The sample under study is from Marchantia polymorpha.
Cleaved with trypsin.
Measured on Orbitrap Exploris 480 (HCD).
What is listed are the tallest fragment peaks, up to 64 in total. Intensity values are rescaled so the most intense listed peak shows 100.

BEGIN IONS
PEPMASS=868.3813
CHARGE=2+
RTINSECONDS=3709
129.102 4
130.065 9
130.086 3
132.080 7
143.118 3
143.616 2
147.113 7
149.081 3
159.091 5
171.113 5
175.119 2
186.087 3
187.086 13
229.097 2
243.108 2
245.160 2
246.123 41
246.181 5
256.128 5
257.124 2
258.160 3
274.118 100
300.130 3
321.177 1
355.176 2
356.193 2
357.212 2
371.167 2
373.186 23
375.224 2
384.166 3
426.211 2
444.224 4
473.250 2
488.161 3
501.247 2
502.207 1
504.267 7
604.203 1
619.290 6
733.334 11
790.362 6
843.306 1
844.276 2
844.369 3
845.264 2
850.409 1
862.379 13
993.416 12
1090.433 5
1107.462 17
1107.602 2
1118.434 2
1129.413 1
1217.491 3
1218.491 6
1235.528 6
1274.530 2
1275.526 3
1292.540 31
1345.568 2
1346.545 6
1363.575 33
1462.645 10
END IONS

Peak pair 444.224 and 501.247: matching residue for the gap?
Subtraction gives 57.023, which matches the residue mass of glycine (G) (57.021).

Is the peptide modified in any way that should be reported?
No.

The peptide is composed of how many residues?
Its length is 15 residues.

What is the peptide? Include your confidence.
1. SWVAGQNMENDEEVK, firm, 99%

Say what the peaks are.
y1-18 = 129.102, y1-17 = 130.086, internal VA-28 = 143.118, y1 = 147.113, imm W = 159.091, internal VA = 171.113, internal GQ = 186.087, internal QN = 243.108, a2 = 246.123, y2 = 246.181, internal AGQ = 257.124, b2 = 274.118, internal GQN = 300.130, b3-18 = 355.176, internal VAGQ = 356.193, y3-18 = 357.212, internal AGQN = 371.167, b3 = 373.186, y3 = 375.224, b4-18 = 426.211, b4 = 444.224, a5 = 473.250, internal ENDE = 488.161, b5 = 501.247, y4 = 504.267, y5 = 619.290, y6 = 733.334, y7-18 = 844.369, y7 = 862.379, y8 = 993.416, y9-17 = 1090.433, y9 = 1107.462, y10-17 = 1218.491, y10 = 1235.528, y11-18 = 1274.530, y11-17 = 1275.526, y11 = 1292.540, y12-18 = 1345.568, y12-17 = 1346.545, y12 = 1363.575, y13 = 1462.645

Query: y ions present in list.
y1, y2, y3, y4, y5, y6, y7, y8, y9, y10, y11, y12 and y13.

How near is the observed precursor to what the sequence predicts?
The calculated value is m/z 868.3832, and the resulting error is -2.2 ppm.